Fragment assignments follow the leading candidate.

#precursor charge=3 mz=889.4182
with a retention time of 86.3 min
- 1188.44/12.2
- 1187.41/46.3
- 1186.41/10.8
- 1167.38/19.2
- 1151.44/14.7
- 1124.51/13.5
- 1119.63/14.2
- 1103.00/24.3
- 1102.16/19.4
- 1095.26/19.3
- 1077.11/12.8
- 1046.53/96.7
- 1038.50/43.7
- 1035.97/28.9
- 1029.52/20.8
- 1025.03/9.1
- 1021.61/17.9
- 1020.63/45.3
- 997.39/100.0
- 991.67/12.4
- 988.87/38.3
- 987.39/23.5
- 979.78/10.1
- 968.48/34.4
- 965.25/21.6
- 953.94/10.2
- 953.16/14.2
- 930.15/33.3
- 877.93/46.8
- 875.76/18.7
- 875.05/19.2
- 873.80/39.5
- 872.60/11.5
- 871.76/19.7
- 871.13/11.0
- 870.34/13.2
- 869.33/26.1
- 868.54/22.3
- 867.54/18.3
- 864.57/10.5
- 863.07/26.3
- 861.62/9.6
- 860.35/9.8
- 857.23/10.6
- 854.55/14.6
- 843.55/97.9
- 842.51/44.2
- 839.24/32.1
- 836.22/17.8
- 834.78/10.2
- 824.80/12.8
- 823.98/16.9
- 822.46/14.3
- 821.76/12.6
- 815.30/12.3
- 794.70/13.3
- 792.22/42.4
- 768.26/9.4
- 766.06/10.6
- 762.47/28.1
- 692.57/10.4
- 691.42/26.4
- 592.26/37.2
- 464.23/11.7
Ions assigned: 464.23 (y3 +EC[Carbamidomethyl]R); 592.26 (y4 +Q); 691.42 (y5 +V); 762.47 (y6 +A); 1020.63 (y8 +EE); 1119.63 (y9 +V); 860.35 (y14^2+); 861.62 (b7); 823.98 (b14^2+); 953.16 (b16^2+ +EE); 988.87 (b17^2+ +A); 1038.50 (b18^2+ +V); 843.55 (b7-H2O); 692.57 (y5 M+1); 1021.61 (y8 M+1)
Candidates, best first:
* [Carbamyl]-KKM[Oxidation]DADLSQLQTEVEEAVQEC[Carbamidomethyl]R [less likely]
* K[Carbamyl]KM[Oxidation]DADLSQLQTEVEEAVQEC[Carbamidomethyl]R [less likely]
The site of the modification is ambiguous.

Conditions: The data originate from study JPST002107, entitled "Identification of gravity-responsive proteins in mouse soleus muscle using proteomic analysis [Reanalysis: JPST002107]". The biological source of the sample is Mus musculus. The protease used was trypsin. Mass spectrometer LTQ Orbitrap Elite, fragmentation CID. Fragment m/z values are accurate only to about 0.5.